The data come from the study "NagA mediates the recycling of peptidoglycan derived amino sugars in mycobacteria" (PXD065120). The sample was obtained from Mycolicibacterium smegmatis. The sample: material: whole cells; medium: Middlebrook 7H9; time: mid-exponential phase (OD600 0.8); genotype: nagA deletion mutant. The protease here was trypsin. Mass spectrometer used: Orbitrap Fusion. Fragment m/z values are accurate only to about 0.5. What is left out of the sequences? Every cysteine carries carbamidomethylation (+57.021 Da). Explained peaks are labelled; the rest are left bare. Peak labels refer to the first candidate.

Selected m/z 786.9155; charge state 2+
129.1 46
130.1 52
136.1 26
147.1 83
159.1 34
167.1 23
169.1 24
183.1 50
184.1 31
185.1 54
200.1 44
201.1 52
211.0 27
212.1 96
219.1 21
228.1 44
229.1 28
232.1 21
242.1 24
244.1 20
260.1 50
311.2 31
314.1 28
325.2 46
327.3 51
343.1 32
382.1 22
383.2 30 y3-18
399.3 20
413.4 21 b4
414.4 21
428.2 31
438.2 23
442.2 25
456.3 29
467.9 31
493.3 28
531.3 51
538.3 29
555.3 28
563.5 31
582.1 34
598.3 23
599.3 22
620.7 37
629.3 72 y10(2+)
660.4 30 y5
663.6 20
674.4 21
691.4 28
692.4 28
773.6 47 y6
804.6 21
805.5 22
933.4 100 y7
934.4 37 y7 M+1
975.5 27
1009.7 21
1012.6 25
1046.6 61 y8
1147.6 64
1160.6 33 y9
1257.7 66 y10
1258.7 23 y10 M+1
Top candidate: ESVPNICLQMLLR (prob. 98%)
Calculated monoisotopic mass: 1571.8164 Da
Backbone bonds with an ion: 6 of 12
Protein match: Pyruvate carboxylase (pca, I7G857)
Species: Mycolicibacterium smegmatis
Measured neutral mass: 1571.816 Da